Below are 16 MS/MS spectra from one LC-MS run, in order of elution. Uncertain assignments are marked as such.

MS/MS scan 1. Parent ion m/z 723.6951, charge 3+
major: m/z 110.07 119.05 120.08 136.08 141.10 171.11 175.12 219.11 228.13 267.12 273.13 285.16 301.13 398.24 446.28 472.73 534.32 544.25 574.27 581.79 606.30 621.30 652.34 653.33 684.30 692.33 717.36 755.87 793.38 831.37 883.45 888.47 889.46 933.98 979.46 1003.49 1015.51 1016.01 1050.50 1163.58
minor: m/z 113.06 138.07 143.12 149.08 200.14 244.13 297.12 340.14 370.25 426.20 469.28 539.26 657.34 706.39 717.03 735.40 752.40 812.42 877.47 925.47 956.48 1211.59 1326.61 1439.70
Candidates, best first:
* HYTAAIALDAHN[Deamidated]HVLYSNR selected as M+2 - 0.65
* HYTAAIALDAHNHVLYSN[Deamidated]R selected as M+2 - 0.05
* another sequence or form - 0.30
Peak labels for the first candidate: 110.07 [immonium H], 136.08 [immonium Y], 175.12 [y(1)], 244.13 [TAA internal], 273.13 [a(2)], 301.13 [b(2)], 539.26 [y(4)], 544.25 [b(5)], 606.30 [y(10) 2+], 652.34 [y(5)], 657.34 [b(6)], 717.03 [p-H2O 3+], 717.36 [p-NH3 3+], 755.87 [y(13) 2+], 812.42 [y(14) 2+], 883.45 [y(16) 2+], 888.47 [y(7)], 925.47 [y(17)-NH3 2+], 933.98 [y(17) 2+], 956.48 [b(9)], 1003.49 [y(8)], 1015.51 [y(18) 2+], 1016.01 [y(18) 2+ M+1], 1211.59 [y(10)], 1326.61 [y(11)], 1439.70 [y(12)]

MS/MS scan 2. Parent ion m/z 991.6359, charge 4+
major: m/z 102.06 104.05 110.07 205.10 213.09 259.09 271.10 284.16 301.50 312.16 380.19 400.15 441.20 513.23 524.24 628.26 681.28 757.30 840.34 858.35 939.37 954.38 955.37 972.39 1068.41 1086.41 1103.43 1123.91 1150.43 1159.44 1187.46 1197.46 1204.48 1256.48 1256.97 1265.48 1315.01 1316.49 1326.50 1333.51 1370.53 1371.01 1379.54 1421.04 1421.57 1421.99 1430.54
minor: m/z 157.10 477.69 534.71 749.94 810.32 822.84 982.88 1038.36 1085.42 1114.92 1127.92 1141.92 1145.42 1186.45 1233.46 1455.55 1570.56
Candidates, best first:
* ELHGEDEEEEEEDEEM[Oxidation]RDAPDVETMNTEDIEHD selected as M+2 - 0.99
Theoretical neutral mass: 3960.5069 Da | Protein match: Protein phosphatase 1 regulatory inhibitor subunit 2 (PPP1R2, A0A8V0YUF9) | Order not shown by the fragments: E1-H3, G4-D6, E14-D18, P20-D21, H32-D33
Peak labels: 102.06 [a(1)], 104.05 [immonium M], 110.07 [immonium H], 213.09 [PD internal], 259.09 [EE internal], 271.10 [y(2)], 312.16 [PDV internal], 380.19 [b(3)], 400.15 [y(3)], 441.20 [PDVE internal], 477.69 [y(8)-H2O 2+], 513.23 [y(4)], 534.71 [b(9) 2+], 628.26 [y(5)], 681.28 [b(6)], 757.30 [y(6)], 810.32 [b(7)], 822.84 [y(14) 2+], 840.34 [y(7)-H2O], 858.35 [y(7)], 939.37 [b(8)], 954.38 [y(8)-H2O], 955.37 [y(8)-NH3], 972.39 [y(8)], 1068.41 [b(9)], 1085.42 [y(9)-H2O], 1086.41 [y(9)-NH3], 1103.43 [y(9)], 1114.92 [b(18)-H2O 2+], 1123.91 [b(18) 2+], 1150.43 [b(29) 3+], 1159.44 [b(19) 2+], 1186.45 [y(10)-H2O], 1187.46 [y(10)-NH3], 1197.46 [b(10)], 1204.48 [y(10)], 1256.48 [b(21)-H2O 2+], 1256.97 [b(21)-NH3 2+], 1265.48 [b(21) 2+], 1315.01 [b(22) 2+], 1316.49 [y(11)-NH3], 1326.50 [b(11)], 1333.51 [y(11)], 1370.53 [b(23)-H2O 2+], 1371.01 [b(23)-NH3 2+], 1379.54 [b(23) 2+], 1421.04 [b(24)-H2O 2+], 1455.55 [b(12)], 1570.56 [b(13)]

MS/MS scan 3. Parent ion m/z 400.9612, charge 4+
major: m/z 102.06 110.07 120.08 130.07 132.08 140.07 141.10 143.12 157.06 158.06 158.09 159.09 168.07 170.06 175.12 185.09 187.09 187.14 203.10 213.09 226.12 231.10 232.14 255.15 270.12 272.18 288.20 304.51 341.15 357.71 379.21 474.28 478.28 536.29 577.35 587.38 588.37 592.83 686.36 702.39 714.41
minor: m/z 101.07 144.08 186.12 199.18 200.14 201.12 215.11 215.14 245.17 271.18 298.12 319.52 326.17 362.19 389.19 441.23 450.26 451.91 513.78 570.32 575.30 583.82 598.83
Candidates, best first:
* TEWLDGK[Carbamidomethyl]HVVFGR - 0.70
* TEWLD[Carbamidomethyl]GKHVVFGR - 0.05
* another sequence or form - 0.25
Localization is not certain.
Peak labels for the first candidate: 102.06 [immonium E], 110.07 [immonium H], 120.08 [immonium F], 158.09 [y(1)-NH3], 159.09 [immonium W], 175.12 [y(1)], 203.10 [a(2)], 213.09 [b(2)-H2O], 215.11 [y(2)-NH3], 231.10 [b(2)], 232.14 [y(2)], 319.52 [y(8) 3+], 357.71 [y(6) 2+], 379.21 [y(3)], 450.26 [y(7) 2+], 478.28 [y(4)], 536.29 [y(9) 2+], 577.35 [y(5)], 583.82 [y(10)-H2O 2+], 592.83 [y(10) 2+], 714.41 [y(6)]

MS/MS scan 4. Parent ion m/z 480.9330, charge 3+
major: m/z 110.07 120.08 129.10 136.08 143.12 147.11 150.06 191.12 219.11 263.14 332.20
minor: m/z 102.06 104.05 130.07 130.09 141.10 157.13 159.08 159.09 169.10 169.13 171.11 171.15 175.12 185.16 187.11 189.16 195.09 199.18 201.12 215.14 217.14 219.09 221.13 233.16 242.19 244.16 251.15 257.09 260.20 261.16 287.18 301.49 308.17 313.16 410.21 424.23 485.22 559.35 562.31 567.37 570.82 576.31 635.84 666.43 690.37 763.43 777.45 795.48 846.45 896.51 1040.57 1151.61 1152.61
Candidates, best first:
* VAFT[Dehydrated]GSTEVGHLIK - 0.60
* VAFTGS[Dehydrated]TEVGHLIK - 0.10
* another sequence or form - 0.30
Localization is not certain.
Peak labels for the first candidate: 102.06 [immonium E], 110.07 [immonium H], 120.08 [immonium F], 129.10 [y(1)-H2O], 130.09 [y(1)-NH3], 143.12 [a(2)], 147.11 [y(1)], 171.11 [b(2)], 242.19 [y(2)-H2O], 260.20 [y(2)], 308.17 [GHL internal], 424.23 [y(12) 3+], 562.31 [y(11) 2+], 567.37 [y(5)], 635.84 [y(12) 2+], 666.43 [y(6)], 777.45 [y(7)-H2O], 795.48 [y(7)], 896.51 [y(8)], 1040.57 [y(10)]

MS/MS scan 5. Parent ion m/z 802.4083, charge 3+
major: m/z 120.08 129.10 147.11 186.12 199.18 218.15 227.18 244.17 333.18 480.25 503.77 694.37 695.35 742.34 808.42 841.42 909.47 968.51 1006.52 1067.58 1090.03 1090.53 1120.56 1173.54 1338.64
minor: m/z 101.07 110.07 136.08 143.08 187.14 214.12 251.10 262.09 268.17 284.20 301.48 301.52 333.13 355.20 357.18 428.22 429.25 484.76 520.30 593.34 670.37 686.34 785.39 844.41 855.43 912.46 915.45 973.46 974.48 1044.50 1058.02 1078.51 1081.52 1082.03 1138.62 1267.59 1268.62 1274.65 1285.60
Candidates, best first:
* LIGDAAK[Carbamidomethyl]NQVAM[Oxidation]NPTNTIFDAK - 0.65
* another sequence or form - 0.35
Peak labels: 101.07 [immonium Q], 120.08 [immonium F], 129.10 [y(1)-H2O], 143.08 [AA internal], 147.11 [y(1)], 199.18 [a(2)], 218.15 [y(2)], 227.18 [b(2)], 262.09 [M[Oxidation]N internal], 284.20 [b(3)], 333.13 [AM[Oxidation]N internal], 333.18 [y(3)], 355.20 [b(7)-NH3 2+], 357.18 [IGDA internal], 480.25 [y(4)], 484.76 [b(9) 2+], 503.77 [y(9) 2+], 593.34 [y(5)], 694.37 [y(6)], 808.42 [y(7)], 909.47 [y(8)], 968.51 [b(9)], 1006.52 [y(9)], 1058.02 [y(20)-CH4SO 2+], 1067.58 [b(10)], 1081.52 [y(20)-NH3 2+], 1090.03 [y(20) 2+], 1090.53 [y(20) 2+ M+1], 1120.56 [y(10)], 1138.62 [b(11)], 1267.59 [y(11)], 1268.62 [b(12)-NH3], 1338.64 [y(12)]

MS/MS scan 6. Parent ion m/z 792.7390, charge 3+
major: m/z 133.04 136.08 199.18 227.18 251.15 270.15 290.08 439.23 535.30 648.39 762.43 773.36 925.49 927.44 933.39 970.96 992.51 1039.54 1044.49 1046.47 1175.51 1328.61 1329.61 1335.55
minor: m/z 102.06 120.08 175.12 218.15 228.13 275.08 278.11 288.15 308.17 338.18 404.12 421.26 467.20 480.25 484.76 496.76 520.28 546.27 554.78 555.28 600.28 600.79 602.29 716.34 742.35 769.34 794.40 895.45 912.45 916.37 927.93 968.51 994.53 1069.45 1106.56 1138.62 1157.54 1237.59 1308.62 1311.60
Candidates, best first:
* LIGDAAK[Carboxymethyl]NQVAMNPTNTVFDAK - 0.35
* another sequence or form - 0.65
Peak labels: 120.08 [immonium F], 199.18 [a(2)], 218.15 [y(2)], 227.18 [b(2)], 439.23 [y(8)-H2O 2+], 480.25 [y(4)], 496.76 [y(9) 2+], 794.40 [y(7)], 895.45 [y(8)], 992.51 [y(9)], 1106.56 [y(10)], 1237.59 [y(11)], 1308.62 [y(12)]

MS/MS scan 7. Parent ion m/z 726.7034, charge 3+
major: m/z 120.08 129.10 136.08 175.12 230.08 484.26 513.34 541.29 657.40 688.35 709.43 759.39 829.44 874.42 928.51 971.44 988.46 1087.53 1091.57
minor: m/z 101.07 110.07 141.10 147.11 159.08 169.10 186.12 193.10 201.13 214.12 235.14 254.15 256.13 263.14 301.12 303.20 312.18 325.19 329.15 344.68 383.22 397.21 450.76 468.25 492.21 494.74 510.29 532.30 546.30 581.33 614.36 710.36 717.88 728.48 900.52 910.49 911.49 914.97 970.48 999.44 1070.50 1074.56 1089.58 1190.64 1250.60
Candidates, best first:
* ASLSK[Carbamidomethyl]LGDVYVNDAFGTAHR - 0.70
* another sequence or form - 0.30
Peak labels: 110.07 [immonium H], 120.08 [immonium F], 136.08 [immonium Y], 159.08 [b(2)], 175.12 [y(1)], 186.12 [VN-CO internal], 201.13 [SL internal], 214.12 [VN internal], 230.08 [ND internal], 235.14 [VY-CO internal], 254.15 [b(3)-H2O], 263.14 [VY internal], 301.12 [NDA internal], 312.18 [y(2)], 329.15 [VND internal], 344.68 [y(6) 2+], 383.22 [y(3)], 484.26 [y(4)], 494.74 [y(9) 2+], 541.29 [y(5)], 546.30 [b(10) 2+], 657.40 [b(6)], 688.35 [y(6)], 710.36 [b(13) 2+], 759.39 [y(7)], 829.44 [b(8)], 874.42 [y(8)], 900.52 [a(9)], 911.49 [b(9)-NH3], 928.51 [b(9)], 971.44 [y(9)-NH3], 988.46 [y(9)], 1070.50 [y(10)-NH3], 1074.56 [b(10)-NH3], 1087.53 [y(10)], 1091.57 [b(10)], 1190.64 [b(11)], 1250.60 [y(11)]

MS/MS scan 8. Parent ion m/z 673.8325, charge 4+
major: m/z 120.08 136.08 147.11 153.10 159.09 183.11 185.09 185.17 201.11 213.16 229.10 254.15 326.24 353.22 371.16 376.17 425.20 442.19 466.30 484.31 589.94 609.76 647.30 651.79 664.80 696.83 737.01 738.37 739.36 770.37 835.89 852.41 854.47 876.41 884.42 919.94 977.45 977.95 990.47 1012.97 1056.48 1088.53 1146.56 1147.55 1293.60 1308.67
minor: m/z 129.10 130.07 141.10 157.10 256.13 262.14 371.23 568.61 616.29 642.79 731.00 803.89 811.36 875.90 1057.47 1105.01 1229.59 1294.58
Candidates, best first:
* VIISAPSADAPMFVM[Oxidation]GVNHEK[Carbamidomethyl]YDK - 0.60
* VIISAPSADAPMFVM[Oxidation]GVNHE[Carbamidomethyl]KYDK - 0.05
* another sequence or form - 0.35
Localization is not certain.
Peak labels for the first candidate: 120.08 [immonium F], 129.10 [y(1)-H2O], 136.08 [immonium Y], 147.11 [y(1)], 157.10 [GV internal], 185.09 [PS internal], 185.17 [a(2)], 201.11 [PM-CO internal], 213.16 [b(2)], 229.10 [PM internal], 256.13 [SAP internal], 262.14 [y(2)], 326.24 [b(3)], 371.16 [PSAD internal], 376.17 [PMF internal], 425.20 [y(3)], 442.19 [PSADA internal], 466.30 [b(5)-H2O], 484.31 [b(5)], 589.94 [y(14) 3+], 647.30 [y(10) 2+], 696.83 [y(11) 2+], 737.01 [y(19) 3+], 738.37 [y(12)-CH4SO 2+], 739.36 [y(5)], 770.37 [y(12) 2+], 803.89 [y(13)-CH4SO 2+], 835.89 [y(13) 2+], 852.41 [y(14)-CH4SO 2+], 854.47 [b(9)], 875.90 [y(14)-NH3 2+], 876.41 [y(14)-NH3 2+ M+1], 884.42 [y(14) 2+], 919.94 [y(15) 2+], 977.45 [y(16) 2+], 977.95 [y(16) 2+ M+1], 990.47 [y(7)], 1012.97 [y(17) 2+], 1056.48 [y(18) 2+], 1105.01 [y(19) 2+], 1146.56 [y(9)], 1229.59 [y(10)-CH4SO], 1293.60 [y(10)]

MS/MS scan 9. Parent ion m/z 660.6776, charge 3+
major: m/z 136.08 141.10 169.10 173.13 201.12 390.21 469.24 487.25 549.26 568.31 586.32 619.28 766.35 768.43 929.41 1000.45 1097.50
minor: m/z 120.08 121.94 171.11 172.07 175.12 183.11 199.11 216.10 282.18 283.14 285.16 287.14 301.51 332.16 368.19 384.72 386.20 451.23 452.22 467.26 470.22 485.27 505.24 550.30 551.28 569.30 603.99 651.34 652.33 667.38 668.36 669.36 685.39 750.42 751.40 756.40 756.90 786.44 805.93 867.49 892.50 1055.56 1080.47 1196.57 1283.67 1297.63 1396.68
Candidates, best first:
* GNPTVEVDLYTNK[Carbamidomethyl]GLFR - 0.35
* another sequence or form - 0.65
Peak labels: 120.08 [immonium F], 136.08 [immonium Y], 172.07 [b(2)], 175.12 [y(1)], 451.23 [b(5)-H2O], 452.22 [b(5)-NH3], 469.24 [b(5)], 756.40 [y(12) 2+], 756.90 [y(12) 2+ M+1], 805.93 [y(13) 2+], 892.50 [y(7)], 1055.56 [y(8)], 1283.67 [y(10)]

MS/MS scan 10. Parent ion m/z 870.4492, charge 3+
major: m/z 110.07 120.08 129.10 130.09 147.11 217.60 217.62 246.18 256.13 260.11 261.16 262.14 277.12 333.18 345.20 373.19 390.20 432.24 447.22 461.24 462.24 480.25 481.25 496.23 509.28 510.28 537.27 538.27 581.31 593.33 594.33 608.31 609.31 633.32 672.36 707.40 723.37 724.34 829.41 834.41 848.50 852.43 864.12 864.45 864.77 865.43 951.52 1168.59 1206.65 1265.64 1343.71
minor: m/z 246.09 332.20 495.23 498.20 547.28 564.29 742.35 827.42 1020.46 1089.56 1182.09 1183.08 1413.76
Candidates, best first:
* KPADLQNLAPGTHPPFITYN[Deamidated]GEVK selected as M+1 - 0.70
* another sequence or form - 0.30
Peak labels: 110.07 [immonium H], 120.08 [immonium F], 129.10 [y(1)-H2O], 130.09 [y(1)-NH3], 147.11 [y(1)], 246.18 [y(2)], 256.13 [PGT internal], 432.24 [y(4)], 547.28 [y(5)], 633.32 [y(11) 2+], 672.36 [b(13) 2+], 827.42 [y(23) 3+], 829.41 [y(15) 2+], 864.12 [p-H2O 3+], 864.45 [p-NH3 3+], 951.52 [b(9)], 1168.59 [y(10)], 1182.09 [b(22) 2+], 1206.65 [b(12)], 1265.64 [y(11)], 1343.71 [b(13)]

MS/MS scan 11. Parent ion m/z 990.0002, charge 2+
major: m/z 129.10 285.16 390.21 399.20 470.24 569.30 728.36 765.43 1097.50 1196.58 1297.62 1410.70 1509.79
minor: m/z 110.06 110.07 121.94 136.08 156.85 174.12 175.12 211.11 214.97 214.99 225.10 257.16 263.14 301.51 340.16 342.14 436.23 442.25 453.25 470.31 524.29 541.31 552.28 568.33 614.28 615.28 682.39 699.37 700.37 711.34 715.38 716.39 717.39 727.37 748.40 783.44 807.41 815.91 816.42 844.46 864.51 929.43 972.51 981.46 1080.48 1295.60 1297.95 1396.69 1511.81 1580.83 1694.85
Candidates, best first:
* [Carbamidomethyl]-VQNAVITVPAYFNDSQR - 0.75
* another sequence or form - 0.25
Peak labels: 129.10 [a(1)], 136.08 [immonium Y], 175.12 [y(1)], 257.16 [a(2)], 285.16 [b(2)], 390.21 [y(3)], 399.20 [b(3)], 470.24 [b(4)], 541.31 [a(5)], 552.28 [b(5)-NH3], 569.30 [b(5)], 682.39 [b(6)], 765.43 [b(7)-H2O], 783.44 [b(7)], 1080.48 [y(9)-NH3], 1097.50 [y(9)], 1196.58 [y(10)], 1297.62 [y(11)], 1410.70 [y(12)], 1509.79 [y(13)], 1694.85 [y(15)]

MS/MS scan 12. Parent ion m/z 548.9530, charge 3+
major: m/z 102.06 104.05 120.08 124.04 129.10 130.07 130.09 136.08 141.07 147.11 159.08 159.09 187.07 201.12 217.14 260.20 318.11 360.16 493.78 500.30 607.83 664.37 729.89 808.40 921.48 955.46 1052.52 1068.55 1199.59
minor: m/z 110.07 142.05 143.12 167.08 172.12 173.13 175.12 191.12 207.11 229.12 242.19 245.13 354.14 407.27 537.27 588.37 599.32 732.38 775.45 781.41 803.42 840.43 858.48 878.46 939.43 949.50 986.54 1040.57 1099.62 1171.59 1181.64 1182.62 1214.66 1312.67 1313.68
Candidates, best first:
* GEMLDLQH[Carbamidomethyl]GSLFLK - 0.70
* another sequence or form - 0.30
Peak labels: 102.06 [immonium E], 104.05 [immonium M], 110.07 [immonium H], 120.08 [immonium F], 129.10 [y(1)-H2O], 130.09 [y(1)-NH3], 147.11 [y(1)], 159.08 [a(2)], 173.13 [SL-CO internal], 187.07 [b(2)], 201.12 [SL internal], 217.14 [ML-CO internal], 229.12 [LD internal], 242.19 [y(2)-H2O], 245.13 [ML internal], 260.20 [y(2)], 318.11 [b(3)], 360.16 [MLD internal], 407.27 [y(3)], 493.78 [y(8) 2+], 599.32 [y(10)-NH3 2+], 607.83 [y(10) 2+], 664.37 [y(11) 2+], 729.89 [y(12) 2+], 858.48 [y(7)], 986.54 [y(8)], 1099.62 [y(9)], 1214.66 [y(10)]

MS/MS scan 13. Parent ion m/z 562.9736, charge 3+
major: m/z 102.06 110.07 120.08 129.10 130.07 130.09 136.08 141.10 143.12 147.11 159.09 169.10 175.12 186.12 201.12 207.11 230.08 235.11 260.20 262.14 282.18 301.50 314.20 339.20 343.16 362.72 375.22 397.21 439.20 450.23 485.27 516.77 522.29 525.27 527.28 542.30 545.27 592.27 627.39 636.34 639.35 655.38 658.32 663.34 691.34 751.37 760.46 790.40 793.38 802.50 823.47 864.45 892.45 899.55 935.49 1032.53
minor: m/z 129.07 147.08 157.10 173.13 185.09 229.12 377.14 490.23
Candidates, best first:
* GLK[Carbamidomethyl]EGIPALDNFLDK - 0.45
* [Carbamidomethyl]-GLKEGIPALDNFLDK - 0.25
* GLKE[Carbamidomethyl]GIPALDNFLDK - 0.05
* another sequence or form - 0.25
Localization is not certain.
Peak labels for the first candidate: 102.06 [immonium E], 120.08 [immonium F], 129.10 [y(1)-H2O], 130.09 [y(1)-NH3], 141.10 [PA-CO internal], 143.12 [a(2)], 147.11 [y(1)], 169.10 [PA internal], 201.12 [LD-CO internal], 229.12 [LD internal], 230.08 [DN internal], 262.14 [y(2)], 282.18 [IPA internal], 339.20 [b(3)-NH3], 343.16 [LDN internal], 375.22 [y(3)], 377.14 [DNF internal], 397.21 [EGIP internal], 485.27 [b(4)], 490.23 [LDNF internal], 516.77 [y(9) 2+], 522.29 [y(4)], 525.27 [b(5)-NH3], 542.30 [b(5)], 627.39 [a(6)], 636.34 [y(5)], 655.38 [b(6)], 658.32 [PALDNF internal], 751.37 [y(6)], 823.47 [b(8)], 864.45 [y(7)], 935.49 [y(8)], 1032.53 [y(9)]

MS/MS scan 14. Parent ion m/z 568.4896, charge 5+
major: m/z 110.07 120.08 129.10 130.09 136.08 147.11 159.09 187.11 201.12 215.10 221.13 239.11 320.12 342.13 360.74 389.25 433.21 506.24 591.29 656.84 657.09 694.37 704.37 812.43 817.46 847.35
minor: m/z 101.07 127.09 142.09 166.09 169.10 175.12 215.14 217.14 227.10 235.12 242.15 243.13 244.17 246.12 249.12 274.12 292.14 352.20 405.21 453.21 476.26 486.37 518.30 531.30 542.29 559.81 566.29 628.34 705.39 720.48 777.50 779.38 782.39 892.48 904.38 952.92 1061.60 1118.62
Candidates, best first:
* DVTHIQFTSWPDH[Carbamidomethyl]GVPEDPHLLLK - 0.20
* DVTHIQFTSWPDHGVPEDPH[Carbamidomethyl]LLLK - 0.15
* another sequence or form - 0.65
Localization is not certain.
Peak labels for the first candidate: 101.07 [immonium Q], 110.07 [immonium H], 120.08 [immonium F], 129.10 [y(1)-H2O], 130.09 [y(1)-NH3], 147.11 [y(1)], 159.09 [immonium W], 187.11 [a(2)], 201.12 [VT internal], 215.10 [b(2)], 221.13 [FT-CO internal], 227.10 [PE internal], 235.12 [PH internal], 239.11 [TH internal], 242.15 [IQ internal], 246.12 [SW-CO internal], 249.12 [FT internal], 274.12 [SW internal], 342.13 [PED internal], 352.20 [THI internal], 360.74 [y(6) 2+], 453.21 [b(4)], 486.37 [y(4)], 531.30 [y(9) 2+], 566.29 [b(5)], 720.48 [y(6)], 812.43 [y(14) 2+], 1061.60 [y(9)]

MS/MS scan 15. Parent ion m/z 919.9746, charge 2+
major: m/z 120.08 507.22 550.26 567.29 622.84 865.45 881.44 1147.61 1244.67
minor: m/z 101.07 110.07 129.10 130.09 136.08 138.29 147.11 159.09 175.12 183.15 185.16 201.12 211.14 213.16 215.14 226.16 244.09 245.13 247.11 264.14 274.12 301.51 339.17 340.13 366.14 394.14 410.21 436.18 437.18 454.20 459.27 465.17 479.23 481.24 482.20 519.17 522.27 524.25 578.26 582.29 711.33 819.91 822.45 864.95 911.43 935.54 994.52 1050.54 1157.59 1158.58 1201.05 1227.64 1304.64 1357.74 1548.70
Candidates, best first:
* AAN[Ammonia-loss]NGALPPDLSYIVNAR - 0.20
* AANN[Ammonia-loss]GALPPDLSYIVNAR - 0.20
* another sequence or form - 0.60
Localization is not certain.
Peak labels for the first candidate: 136.08 [immonium Y], 175.12 [y(1)], 183.15 [LP-CO internal], 185.16 [IV-CO internal], 201.12 [LS internal], 211.14 [LP internal], 213.16 [IV internal], 340.13 [AN[Ammonia-loss]NG internal], 394.14 [b(5)-NH3], 454.20 [a(6)], 459.27 [y(4)], 465.17 [b(6)-NH3], 482.20 [b(6)], 578.26 [b(7)-NH3], 622.84 [y(11) 2+], 822.45 [y(7)], 935.54 [y(8)], 1147.61 [y(10)], 1227.64 [y(11)-NH3], 1244.67 [y(11)], 1357.74 [y(12)]

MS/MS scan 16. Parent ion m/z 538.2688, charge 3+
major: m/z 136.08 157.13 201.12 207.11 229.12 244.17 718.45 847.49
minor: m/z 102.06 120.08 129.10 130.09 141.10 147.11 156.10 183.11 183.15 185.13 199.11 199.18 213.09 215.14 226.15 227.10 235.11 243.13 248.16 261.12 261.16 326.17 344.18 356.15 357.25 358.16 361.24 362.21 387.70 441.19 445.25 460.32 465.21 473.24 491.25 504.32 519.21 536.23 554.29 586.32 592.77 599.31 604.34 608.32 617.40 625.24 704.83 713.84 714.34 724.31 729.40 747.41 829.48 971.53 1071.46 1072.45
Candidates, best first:
* SFYPEEIS[Dehydrated]SMVLTK - 0.35
* SFYPEEISS[Dehydrated]MVLTK - 0.35
* another sequence or form - 0.30
Localization is not certain.
Peak labels for the first candidate: 102.06 [immonium E], 120.08 [immonium F], 129.10 [y(1)-H2O], 130.09 [y(1)-NH3], 136.08 [immonium Y], 147.11 [y(1)], 207.11 [a(2)], 235.11 [b(2)], 248.16 [y(2)], 361.24 [y(3)], 460.32 [y(4)], 599.31 [y(11)-H2O 2+], 608.32 [y(11) 2+], 729.40 [y(7)-H2O], 747.41 [y(7)], 971.53 [y(9)-H2O]

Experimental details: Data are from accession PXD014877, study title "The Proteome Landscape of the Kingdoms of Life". Sample details: organism: Gallus gallus; fraction: high-pH fraction 7. The proteins underwent trypsin digestion. Tandem mass spectra were obtained on Q Exactive by means of HCD fragmentation.